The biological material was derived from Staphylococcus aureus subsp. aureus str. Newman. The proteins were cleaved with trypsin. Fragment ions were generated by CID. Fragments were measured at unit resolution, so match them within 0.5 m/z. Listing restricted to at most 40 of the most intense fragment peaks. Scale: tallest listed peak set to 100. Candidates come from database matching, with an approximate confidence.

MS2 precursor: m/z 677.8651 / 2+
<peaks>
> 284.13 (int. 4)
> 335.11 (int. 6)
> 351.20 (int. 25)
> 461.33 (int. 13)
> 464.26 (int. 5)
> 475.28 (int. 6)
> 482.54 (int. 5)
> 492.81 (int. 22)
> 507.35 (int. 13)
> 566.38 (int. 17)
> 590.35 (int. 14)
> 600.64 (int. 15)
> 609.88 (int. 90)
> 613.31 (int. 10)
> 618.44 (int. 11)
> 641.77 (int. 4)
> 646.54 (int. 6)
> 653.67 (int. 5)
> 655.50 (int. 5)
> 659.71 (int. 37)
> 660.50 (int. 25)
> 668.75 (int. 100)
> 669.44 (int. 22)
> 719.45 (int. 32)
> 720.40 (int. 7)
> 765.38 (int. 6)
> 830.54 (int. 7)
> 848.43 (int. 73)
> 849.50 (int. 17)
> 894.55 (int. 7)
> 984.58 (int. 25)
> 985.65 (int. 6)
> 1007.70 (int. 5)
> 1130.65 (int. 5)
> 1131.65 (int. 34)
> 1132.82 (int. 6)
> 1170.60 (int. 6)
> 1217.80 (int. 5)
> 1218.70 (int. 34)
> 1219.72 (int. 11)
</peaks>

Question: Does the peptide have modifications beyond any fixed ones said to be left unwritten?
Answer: Yes, the peptide has a heavy SILAC label on K1, a heavy SILAC label on K4 and a heavy SILAC label on R10.

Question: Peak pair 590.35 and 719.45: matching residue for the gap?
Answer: The interval measures 129.10 and matches glutamate (E), residue mass 129.04.

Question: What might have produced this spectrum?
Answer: {"K(+8)SFK(+8)EEEIYR(+10)": "near certain, 99%"}

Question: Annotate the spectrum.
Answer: 351.20 -> y5-18^2, 461.33 -> y3, 492.81 -> y7^2, 507.35 -> b4, 566.38 -> y8^2, 590.35 -> y4, 609.88 -> y9^2, 618.44 -> b5-18, 668.75 -> parent-18^2, 719.45 -> y5, 720.40 -> y5 isotope, 765.38 -> b6, 830.54 -> y6-18, 848.43 -> y6, 849.50 -> y6 isotope, 894.55 -> b7, 984.58 -> y7, 985.65 -> y7 isotope, 1007.70 -> b8, 1131.65 -> y8, 1132.82 -> y8 isotope, 1170.60 -> b9, 1218.70 -> y9, 1219.72 -> y9 isotope

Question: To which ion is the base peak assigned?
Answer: m/z 668.75: parent-18^2, the whole peptide after loss of water.

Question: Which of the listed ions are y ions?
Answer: y3, y4, y5, y6, y7, y8 and y9.

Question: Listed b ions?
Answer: b4, b6, b7, b8 and b9.